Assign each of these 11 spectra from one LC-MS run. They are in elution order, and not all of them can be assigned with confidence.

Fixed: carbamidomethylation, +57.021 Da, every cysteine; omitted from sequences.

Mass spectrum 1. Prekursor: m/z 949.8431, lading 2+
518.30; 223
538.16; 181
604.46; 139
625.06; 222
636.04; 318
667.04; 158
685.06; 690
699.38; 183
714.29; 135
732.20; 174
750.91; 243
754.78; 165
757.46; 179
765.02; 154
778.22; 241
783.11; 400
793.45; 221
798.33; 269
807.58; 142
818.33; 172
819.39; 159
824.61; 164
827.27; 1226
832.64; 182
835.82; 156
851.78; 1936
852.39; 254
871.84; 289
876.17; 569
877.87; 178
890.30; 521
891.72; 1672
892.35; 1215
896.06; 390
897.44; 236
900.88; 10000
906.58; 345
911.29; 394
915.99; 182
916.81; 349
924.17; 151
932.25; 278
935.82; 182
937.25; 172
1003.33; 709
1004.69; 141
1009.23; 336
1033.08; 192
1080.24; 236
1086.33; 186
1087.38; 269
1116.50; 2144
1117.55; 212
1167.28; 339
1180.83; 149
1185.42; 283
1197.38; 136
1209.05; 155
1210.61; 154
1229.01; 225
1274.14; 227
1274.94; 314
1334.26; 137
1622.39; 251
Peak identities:
* 685.06 = y6-H3PO4
* 783.11 = y6
* 798.33 = y7-H3PO4
* 827.27 = b15-H3PO4++
* 890.30 = b8
* 896.06 = y7
* 900.88 = precursor-H3PO4++
* 911.29 = y8-H3PO4
* 1003.33 = b9
* 1009.23 = y8
* 1080.24 = y9
* 1116.50 = b10
* 1117.55 = b10 M+1
* 1167.28 = y10
* 1185.42 = b11-H3PO4
* 1197.38 = y11-H3PO4
* 1622.39 = b14
Call: SDHTYQSALLS[Phospho]GS[Phospho]DEE
Assignment confidence: confident, 99%
Runners-up: -
Matched intensity: 57%

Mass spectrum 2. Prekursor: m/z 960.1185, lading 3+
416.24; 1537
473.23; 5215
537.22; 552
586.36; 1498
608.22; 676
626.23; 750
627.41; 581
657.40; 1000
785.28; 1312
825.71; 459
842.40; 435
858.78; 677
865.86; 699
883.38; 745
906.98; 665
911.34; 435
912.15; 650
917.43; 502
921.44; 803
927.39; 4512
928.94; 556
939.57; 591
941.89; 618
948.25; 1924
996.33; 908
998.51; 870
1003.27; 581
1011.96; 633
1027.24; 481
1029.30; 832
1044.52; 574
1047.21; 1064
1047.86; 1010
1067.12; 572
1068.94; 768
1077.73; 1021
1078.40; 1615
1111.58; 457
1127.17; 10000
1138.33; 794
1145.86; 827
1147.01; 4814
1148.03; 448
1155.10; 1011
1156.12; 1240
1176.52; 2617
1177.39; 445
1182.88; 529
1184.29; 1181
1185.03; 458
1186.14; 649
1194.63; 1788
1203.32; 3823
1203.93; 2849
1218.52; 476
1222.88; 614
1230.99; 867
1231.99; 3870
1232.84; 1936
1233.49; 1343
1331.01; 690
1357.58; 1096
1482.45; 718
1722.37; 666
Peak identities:
* 416.24 = y4
* 473.23 = y5
* 586.36 = y6
* 657.40 = y7
* 785.28 = y8
* 883.38 = b9
* 917.43 = b17-H2O++
* 927.39 = precursor-H3PO4+++
* 941.89 = y18++
* 998.51 = y19++ or b20-H3PO4++
* 1011.96 = b19++
* 1047.86 = y20++ or b20++
* 1111.58 = b21++
* 1147.01 = b22++
* 1194.63 = b23-H2O++
* 1203.32 = b23++
* 1231.99 = b24++
* 1331.01 = b26++
* 1357.58 = b27-H2O++
Call: SAEPLANTVLAS[Phospho]ETEEEGNAQALGPTAK
Assignment confidence: leaning, 65%
Runners-up: SAEPLANTVLASET[Phospho]EEEGNAQALGPTAK, doubtful, 20%
Localization is not certain.

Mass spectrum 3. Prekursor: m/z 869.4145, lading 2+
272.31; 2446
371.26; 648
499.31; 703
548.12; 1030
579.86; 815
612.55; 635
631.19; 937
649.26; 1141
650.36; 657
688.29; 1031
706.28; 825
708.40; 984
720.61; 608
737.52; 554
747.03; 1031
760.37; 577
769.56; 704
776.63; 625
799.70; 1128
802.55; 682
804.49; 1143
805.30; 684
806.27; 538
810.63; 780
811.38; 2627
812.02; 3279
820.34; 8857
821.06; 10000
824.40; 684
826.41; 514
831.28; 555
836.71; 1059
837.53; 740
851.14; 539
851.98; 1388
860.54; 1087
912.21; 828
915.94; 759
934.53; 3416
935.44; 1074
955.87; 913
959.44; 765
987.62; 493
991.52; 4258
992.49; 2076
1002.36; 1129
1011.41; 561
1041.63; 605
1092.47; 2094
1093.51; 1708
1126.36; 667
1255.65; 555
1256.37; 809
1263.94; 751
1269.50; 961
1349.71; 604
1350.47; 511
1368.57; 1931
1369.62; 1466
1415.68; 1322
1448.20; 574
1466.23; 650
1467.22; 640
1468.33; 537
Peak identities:
* 272.31 = y2
* 371.26 = y3
* 499.31 = y4
* 548.12 = b5-H3PO4
* 612.55 = y5
* 649.26 = b6-H3PO4
* 706.28 = b7-H3PO4
* 720.61 = y13-H3PO4++
* 747.03 = b6
* 769.56 = y13++
* 804.49 = b7
* 805.30 = b7 M+1
* 820.34 = precursor-H3PO4++
* 860.54 = precursor-H2O++
* 934.53 = y8
* 935.44 = y8 M+1
* 991.52 = y9
* 992.49 = y9 M+1
* 1092.47 = y10
* 1093.51 = y10 M+1
* 1126.36 = b10
* 1255.65 = y11
* 1269.50 = b12-H3PO4
* 1349.71 = b12-H2O
* 1368.57 = b13-H3PO4
* 1369.62 = b13-H3PO4 M+1
Call: SLS[Phospho]DYTGPPQLQVPR
Assignment confidence: leaning, 80%
Runners-up: S[Phospho]LSDYTGPPQLQVPR, doubtful, 20%
Localization is not certain.

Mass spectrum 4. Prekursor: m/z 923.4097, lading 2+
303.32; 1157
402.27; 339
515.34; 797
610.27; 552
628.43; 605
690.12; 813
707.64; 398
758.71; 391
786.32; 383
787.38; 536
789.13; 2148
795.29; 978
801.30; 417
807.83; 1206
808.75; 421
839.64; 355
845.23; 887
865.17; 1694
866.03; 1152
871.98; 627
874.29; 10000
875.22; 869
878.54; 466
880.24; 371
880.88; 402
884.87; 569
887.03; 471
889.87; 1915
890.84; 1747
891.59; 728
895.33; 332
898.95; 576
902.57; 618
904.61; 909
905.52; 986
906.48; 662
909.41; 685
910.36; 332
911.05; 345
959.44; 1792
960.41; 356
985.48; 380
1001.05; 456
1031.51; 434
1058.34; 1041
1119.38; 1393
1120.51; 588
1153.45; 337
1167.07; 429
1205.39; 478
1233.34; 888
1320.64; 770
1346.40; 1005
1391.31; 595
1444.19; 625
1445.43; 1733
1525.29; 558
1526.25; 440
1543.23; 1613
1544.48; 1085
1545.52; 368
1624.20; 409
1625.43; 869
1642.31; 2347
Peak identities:
* 402.27 = y4
* 515.34 = y5
* 690.12 = b7-H3PO4
* 789.13 = b8-H3PO4
* 795.29 = y15-H3PO4++
* 845.23 = y8
* 874.29 = precursor-H3PO4++
* 887.03 = b8
* 959.44 = y9
* 960.41 = y9 M+1
* 1001.05 = b9
* 1058.34 = y10
* 1205.39 = y11
* 1233.34 = b12-H3PO4
* 1346.40 = b13-H3PO4
* 1391.31 = y13
* 1444.19 = b13
* 1445.43 = b14-H3PO4
* 1525.29 = b14-H2O
* 1543.23 = b14
* 1625.43 = b15-NH3
* 1642.31 = b15
Call: SAT[Phospho]DADM[Oxidation]VNSGWLVVGK
Assignment confidence: tentative, 50%
Runners-up: S[Phospho]ATDADM[Oxidation]VNSGWLVVGK, tentative, 50%
Localization is not certain.

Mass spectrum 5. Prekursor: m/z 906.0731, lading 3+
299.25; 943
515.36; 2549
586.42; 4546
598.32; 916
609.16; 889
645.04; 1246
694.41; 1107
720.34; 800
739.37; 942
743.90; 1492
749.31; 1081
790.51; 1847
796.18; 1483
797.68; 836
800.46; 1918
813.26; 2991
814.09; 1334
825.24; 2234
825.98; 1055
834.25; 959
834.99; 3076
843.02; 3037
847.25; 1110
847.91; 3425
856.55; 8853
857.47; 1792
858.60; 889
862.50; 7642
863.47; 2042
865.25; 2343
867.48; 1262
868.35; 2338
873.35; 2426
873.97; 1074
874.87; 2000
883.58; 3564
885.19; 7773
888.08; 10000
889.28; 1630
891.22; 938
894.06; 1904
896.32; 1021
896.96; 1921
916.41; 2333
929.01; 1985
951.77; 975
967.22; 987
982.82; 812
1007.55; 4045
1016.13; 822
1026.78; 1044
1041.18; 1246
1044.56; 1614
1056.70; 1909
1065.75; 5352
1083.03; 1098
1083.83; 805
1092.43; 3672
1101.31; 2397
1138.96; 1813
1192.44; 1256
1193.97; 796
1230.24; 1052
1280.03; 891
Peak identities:
* 515.36 = y5
* 586.42 = y6
* 743.90 = y13++
* 800.46 = y8
* 867.48 = b9-H2O or y16-H3PO4++
* 868.35 = y15++ or b9-NH3
* 885.19 = b9 or b16-H2O++
* 916.41 = y16++
* 951.77 = y17++
* 1007.55 = b18-H2O++
* 1044.56 = y10
* 1065.75 = b19++
* 1092.43 = b20-H2O++
* 1101.31 = b21-H3PO4++ or b20++
Call: LILTDNGSAPTFCS[Phospho]DDEDVAPLSAK
Assignment confidence: leaning, 80%
Runners-up: LILTDNGSAPT[Phospho]FCSDDEDVAPLSAK, doubtful, 10%
Localization is not certain.

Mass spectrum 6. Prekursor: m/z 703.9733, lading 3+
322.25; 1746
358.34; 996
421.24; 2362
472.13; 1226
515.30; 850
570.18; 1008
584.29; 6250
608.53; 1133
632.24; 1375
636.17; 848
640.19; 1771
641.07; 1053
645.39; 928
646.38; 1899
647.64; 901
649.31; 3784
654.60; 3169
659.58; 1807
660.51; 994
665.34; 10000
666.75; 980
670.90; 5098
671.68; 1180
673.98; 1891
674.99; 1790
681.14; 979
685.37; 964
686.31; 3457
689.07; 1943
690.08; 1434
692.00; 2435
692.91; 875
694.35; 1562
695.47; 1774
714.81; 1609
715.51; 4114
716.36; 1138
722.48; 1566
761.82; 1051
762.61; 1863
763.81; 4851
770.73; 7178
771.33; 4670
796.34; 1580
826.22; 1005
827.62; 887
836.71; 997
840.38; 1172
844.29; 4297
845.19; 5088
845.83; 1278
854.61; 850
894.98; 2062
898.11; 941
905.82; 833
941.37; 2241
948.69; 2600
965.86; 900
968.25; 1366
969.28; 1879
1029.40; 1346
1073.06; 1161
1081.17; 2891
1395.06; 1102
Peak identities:
* 322.25 = y2
* 358.34 = y5++
* 421.24 = y3
* 472.13 = b5-H3PO4
* 515.30 = y8++
* 570.18 = b5
* 584.29 = y4
* 645.39 = y10++
* 649.31 = b13-H3PO4++ or b6-H2O
* 670.90 = precursor-H3PO4+++
* 673.98 = y11++
* 714.81 = b14-H3PO4++
* 715.51 = y5
* 716.36 = y5 M+1
* 722.48 = y12++
* 763.81 = b14++
* 770.73 = y13++
* 796.34 = b15-H3PO4++
* 844.29 = y6
* 845.19 = b15++
* 854.61 = y14++
* 894.98 = b16++
* 898.11 = y15++
* 941.37 = y16++
* 968.25 = b17++
* 1029.40 = y8
* 1081.17 = b10
Call: DLSSS[Phospho]PPGPYGQEMYVFR
Assignment confidence: leaning, 70%
Runners-up: DLS[Phospho]SSPPGPYGQEMYVFR, doubtful, 15%; DLSS[Phospho]SPPGPYGQEMYVFR, doubtful, 10%
Localization is not certain.

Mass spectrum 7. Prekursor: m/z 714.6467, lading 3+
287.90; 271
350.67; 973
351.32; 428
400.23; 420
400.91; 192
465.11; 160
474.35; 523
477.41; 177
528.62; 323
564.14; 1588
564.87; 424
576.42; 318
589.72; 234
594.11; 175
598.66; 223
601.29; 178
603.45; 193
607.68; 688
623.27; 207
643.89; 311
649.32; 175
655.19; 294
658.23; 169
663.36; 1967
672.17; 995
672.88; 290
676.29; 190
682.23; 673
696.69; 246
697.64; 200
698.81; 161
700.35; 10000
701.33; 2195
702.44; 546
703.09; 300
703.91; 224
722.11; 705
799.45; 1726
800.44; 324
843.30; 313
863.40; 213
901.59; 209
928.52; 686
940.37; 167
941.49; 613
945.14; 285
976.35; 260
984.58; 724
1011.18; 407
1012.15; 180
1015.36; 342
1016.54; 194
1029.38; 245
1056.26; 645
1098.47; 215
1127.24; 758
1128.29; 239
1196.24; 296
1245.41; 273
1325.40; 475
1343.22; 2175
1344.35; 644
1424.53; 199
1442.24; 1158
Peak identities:
* 350.67 = y5++
* 400.23 = y6++
* 474.35 = y3
* 528.62 = b9++
* 564.14 = b10++
* 598.66 = b11-H2O++
* 607.68 = b11++
* 623.27 = b12-H3PO4++
* 663.36 = b12-H2O++
* 672.17 = b12++
* 700.35 = y5
* 701.33 = y5 M+1
* 799.45 = y6
* 800.44 = y6 M+1
* 843.30 = b8-H3PO4
* 901.59 = y16-H3PO4++
* 928.52 = y7
* 984.58 = b17++
* 1029.38 = b10-H3PO4
* 1056.26 = b9
* 1127.24 = b10
* 1128.29 = b10 M+1
* 1245.41 = b12-H3PO4
* 1343.22 = b12
* 1344.35 = b12 M+1
* 1442.24 = b13
Call: LEVTS[Phospho]DSEDASEVPEWLR
Assignment confidence: tentative, 50%
Runners-up: LEVT[Phospho]SDSEDASEVPEWLR, doubtful, 30%; LEVTSDS[Phospho]EDASEVPEWLR, doubtful, 15%
Localization is not certain.

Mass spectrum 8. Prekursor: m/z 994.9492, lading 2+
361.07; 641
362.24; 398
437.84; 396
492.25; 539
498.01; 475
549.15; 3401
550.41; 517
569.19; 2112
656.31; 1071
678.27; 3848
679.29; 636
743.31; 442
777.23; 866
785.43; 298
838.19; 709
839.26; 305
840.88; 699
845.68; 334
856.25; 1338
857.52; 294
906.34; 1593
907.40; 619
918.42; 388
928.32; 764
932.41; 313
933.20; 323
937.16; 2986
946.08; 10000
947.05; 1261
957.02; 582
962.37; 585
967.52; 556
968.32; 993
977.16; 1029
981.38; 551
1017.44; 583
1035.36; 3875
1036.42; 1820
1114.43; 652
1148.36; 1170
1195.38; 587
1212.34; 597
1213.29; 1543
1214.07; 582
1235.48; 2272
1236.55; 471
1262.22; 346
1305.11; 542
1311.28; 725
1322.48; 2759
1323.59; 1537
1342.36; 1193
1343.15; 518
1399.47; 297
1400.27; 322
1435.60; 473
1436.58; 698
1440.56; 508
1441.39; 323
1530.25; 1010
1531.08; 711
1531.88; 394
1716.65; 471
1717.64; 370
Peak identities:
* 361.07 = y3
* 492.25 = y4
* 549.15 = y5
* 569.19 = b6-H3PO4
* 656.31 = b7-H3PO4
* 678.27 = y6
* 679.29 = y6 M+1
* 743.31 = b8-H3PO4
* 777.23 = y7
* 856.25 = b9-H3PO4
* 906.34 = y8
* 907.40 = y8 M+1
* 946.08 = precursor-H3PO4++
* 1017.44 = y9-H2O
* 1035.36 = y9
* 1036.42 = y9 M+1
* 1114.43 = b11-H3PO4
* 1148.36 = y10
* 1195.38 = b11-NH3
* 1212.34 = b11
* 1235.48 = y11
* 1236.55 = y11 M+1
* 1322.48 = y12
* 1323.59 = y12 M+1
* 1399.47 = b14-H3PO4
* 1400.27 = b14-H3PO4 M+1
* 1435.60 = y13
* 1440.56 = b13
* 1441.39 = b13 M+1
* 1716.65 = b17-H3PO4
Call: ASLS[Phospho]DLSSLEEVEGMSVR
Assignment confidence: tentative, 55%
Runners-up: AS[Phospho]LSDLSSLEEVEGMSVR, tentative, 40%
Localization is not certain.

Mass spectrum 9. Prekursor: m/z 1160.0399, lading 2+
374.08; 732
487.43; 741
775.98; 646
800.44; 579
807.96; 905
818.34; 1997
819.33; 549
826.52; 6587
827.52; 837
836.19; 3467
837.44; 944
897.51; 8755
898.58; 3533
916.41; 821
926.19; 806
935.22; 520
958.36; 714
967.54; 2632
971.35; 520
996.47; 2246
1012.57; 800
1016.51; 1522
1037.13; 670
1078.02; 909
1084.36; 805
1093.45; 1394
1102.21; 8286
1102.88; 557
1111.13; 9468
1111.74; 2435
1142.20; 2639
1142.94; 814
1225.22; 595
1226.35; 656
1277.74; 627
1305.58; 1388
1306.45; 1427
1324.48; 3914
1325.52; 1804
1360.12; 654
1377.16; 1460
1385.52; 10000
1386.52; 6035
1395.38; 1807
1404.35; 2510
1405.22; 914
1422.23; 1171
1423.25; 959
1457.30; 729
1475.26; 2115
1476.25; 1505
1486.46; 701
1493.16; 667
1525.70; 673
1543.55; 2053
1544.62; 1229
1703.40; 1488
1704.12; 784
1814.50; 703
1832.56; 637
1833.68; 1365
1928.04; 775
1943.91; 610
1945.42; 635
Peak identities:
* 374.08 = y3
* 775.98 = b5
* 826.52 = y7
* 827.52 = y7 M+1
* 836.19 = b7-H3PO4
* 897.51 = y8
* 898.58 = y8 M+1
* 926.19 = y16++
* 967.54 = y17-H3PO4++
* 996.47 = y9
* 1016.51 = y17++
* 1111.13 = precursor-H3PO4++
* 1142.20 = b9-H2O
* 1225.22 = b10-H3PO4
* 1324.48 = b11-H3PO4
* 1325.52 = b11-H3PO4 M+1
* 1385.52 = y12
* 1386.52 = y12 M+1
* 1395.38 = b12-H3PO4
* 1404.35 = b11-H2O
* 1405.22 = b11-H2O M+1
* 1422.23 = b11
* 1423.25 = b11 M+1
* 1475.26 = b12-H2O
* 1476.25 = b12-H2O M+1
* 1486.46 = y13
* 1525.70 = y14-H2O
* 1543.55 = y14
* 1544.62 = y14 M+1
* 1814.50 = b15-H2O
* 1832.56 = b15
* 1833.68 = y16-NH3
Call: TWT[Phospho]FCGTPEYVAPEIILNK
Assignment confidence: fairly confident, 95%
Runners-up: -
Matched intensity: 70%

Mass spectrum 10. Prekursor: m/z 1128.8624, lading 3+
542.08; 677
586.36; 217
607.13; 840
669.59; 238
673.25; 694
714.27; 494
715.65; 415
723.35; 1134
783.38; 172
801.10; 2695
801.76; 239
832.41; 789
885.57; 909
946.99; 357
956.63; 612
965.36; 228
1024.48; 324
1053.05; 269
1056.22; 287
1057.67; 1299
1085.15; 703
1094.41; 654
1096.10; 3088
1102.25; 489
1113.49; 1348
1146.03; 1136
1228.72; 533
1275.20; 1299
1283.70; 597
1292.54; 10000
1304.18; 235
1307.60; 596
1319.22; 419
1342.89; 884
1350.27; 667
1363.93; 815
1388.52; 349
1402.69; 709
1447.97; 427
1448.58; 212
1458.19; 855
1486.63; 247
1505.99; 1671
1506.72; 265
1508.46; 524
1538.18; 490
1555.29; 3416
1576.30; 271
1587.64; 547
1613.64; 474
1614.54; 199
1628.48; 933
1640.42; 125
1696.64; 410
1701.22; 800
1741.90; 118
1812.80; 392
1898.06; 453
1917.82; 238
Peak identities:
* 542.08 = b5
* 586.36 = y5
* 673.25 = b6
* 801.10 = b7
* 885.57 = y16++
* 946.99 = b17-H3PO4++
* 956.63 = y8
* 1094.41 = b10
* 1096.10 = precursor-H3PO4+++
* 1102.25 = b20-H3PO4++
* 1146.03 = y20++
* 1283.70 = y23-H2O++
* 1292.54 = y23++
* 1307.60 = y24-H3PO4++
* 1388.52 = b13-H3PO4
* 1505.99 = b27++
* 1555.29 = b28++
Call: SPPMEMQPPVS[Phospho]PQQSECNPVGALQELVVQK
Assignment confidence: fairly confident, 85%
Runners-up: -
Matched intensity: 56%

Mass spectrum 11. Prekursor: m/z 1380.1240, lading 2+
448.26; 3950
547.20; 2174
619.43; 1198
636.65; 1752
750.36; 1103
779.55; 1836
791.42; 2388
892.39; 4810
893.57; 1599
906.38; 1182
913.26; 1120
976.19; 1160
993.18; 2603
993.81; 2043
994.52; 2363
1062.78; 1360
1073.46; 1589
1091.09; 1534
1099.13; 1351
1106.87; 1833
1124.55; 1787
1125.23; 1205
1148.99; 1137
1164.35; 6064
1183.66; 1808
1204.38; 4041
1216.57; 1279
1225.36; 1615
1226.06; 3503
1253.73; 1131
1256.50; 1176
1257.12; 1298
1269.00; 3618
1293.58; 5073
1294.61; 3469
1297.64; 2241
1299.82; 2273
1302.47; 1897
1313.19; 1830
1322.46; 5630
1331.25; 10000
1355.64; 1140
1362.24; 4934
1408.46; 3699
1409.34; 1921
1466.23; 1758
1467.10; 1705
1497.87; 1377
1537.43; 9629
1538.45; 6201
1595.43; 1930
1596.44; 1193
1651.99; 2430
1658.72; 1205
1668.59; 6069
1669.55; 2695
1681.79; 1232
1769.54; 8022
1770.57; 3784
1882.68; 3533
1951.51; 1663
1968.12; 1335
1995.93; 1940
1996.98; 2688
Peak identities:
* 448.26 = y4
* 547.20 = y5
* 791.42 = y7
* 892.39 = b9-H3PO4
* 893.57 = b9-H3PO4 M+1
* 906.38 = y8
* 993.18 = y9 or b10-H3PO4
* 1062.78 = y19++
* 1073.46 = b10-H2O
* 1091.09 = b10
* 1124.55 = b11-H3PO4
* 1164.35 = y11
* 1204.38 = b11-H2O
* 1216.57 = y22-H2O++
* 1226.06 = y22++
* 1293.58 = y12
* 1294.61 = y12 M+1
* 1331.25 = precursor-H3PO4++
* 1408.46 = y13
* 1409.34 = y13 M+1
* 1466.23 = b13
* 1467.10 = b13 M+1
* 1537.43 = y14
* 1538.45 = y14 M+1
* 1595.43 = b14
* 1596.44 = b14 M+1
* 1668.59 = y15
* 1669.55 = y15 M+1
* 1769.54 = y16
* 1770.57 = y16 M+1
* 1882.68 = y17
* 1951.51 = b18-NH3
* 1995.93 = y18
* 1996.98 = y18 M+1
Call: AAS[Phospho]PVEELLTMEDEGNSDMLVVTTK
Assignment confidence: confident, 99%
Runners-up: -
Matched intensity: 67%

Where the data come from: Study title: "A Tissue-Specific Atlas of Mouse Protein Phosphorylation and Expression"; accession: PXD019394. The biological material was derived from Mus musculus. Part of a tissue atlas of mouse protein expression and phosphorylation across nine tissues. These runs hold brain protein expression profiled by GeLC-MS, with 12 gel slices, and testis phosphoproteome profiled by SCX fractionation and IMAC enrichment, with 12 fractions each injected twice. The sample: run type: fraction series; material: testis; extract: phosphopeptides, SCX-IMAC enrichment; fraction: 3. Digested with trypsin. The mass spectrometer used was LTQ Orbitrap, with CID as the fragmentation method. MS2 resolution: low (0.5 m/z tolerance).